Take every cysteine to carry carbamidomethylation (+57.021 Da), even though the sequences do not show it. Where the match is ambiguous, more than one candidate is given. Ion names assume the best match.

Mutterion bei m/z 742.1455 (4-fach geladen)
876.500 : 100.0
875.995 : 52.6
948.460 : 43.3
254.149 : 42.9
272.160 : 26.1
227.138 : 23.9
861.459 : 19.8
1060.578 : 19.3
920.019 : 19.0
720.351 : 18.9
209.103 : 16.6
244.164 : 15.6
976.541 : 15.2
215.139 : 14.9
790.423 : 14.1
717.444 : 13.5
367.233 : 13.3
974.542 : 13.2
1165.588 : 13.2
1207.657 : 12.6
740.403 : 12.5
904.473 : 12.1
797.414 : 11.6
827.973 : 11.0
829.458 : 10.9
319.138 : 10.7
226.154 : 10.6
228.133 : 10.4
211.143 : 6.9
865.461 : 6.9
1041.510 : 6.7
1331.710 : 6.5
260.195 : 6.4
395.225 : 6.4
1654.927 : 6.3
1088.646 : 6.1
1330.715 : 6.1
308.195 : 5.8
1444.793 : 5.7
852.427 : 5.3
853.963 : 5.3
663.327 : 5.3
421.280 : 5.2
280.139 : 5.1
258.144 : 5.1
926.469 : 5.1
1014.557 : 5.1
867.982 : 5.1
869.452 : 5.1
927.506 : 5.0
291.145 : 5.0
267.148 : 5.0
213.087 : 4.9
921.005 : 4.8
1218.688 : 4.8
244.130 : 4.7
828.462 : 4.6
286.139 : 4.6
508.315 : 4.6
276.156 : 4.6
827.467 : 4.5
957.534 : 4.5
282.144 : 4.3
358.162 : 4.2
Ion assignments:
* 717.44 = y6
* 1060.58 = y9
* 1207.66 = y10
* 797.41 = y14^2+
* 853.96 = y15^2+
* 904.47 = y16^2+
* 663.33 = b5
* 720.35 = b6
* 948.46 = b8
Putative peptide: KFCNLGLDPITLDTGLFDEVTEIVKK (prob. 90%)
Modified residues: only the fixed ones | Molecular formula: C134H217N31O42S | Error: +0.4 ppm | Explained intensity: 18% | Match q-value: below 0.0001 | Observed mass: 2964.553 Da | Order not fixed by the main ion series: K1-L5, L7-D8, P9-I10, D13-L16, D18-V20, T21-K26

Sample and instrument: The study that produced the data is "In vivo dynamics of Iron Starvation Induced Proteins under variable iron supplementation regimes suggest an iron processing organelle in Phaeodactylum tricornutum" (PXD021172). Organism: Phaeodactylum tricornutum. Sample details: material: cells. Peptides were produced with trypsin as the protease. Mass spectrometer used: Q Exactive Plus.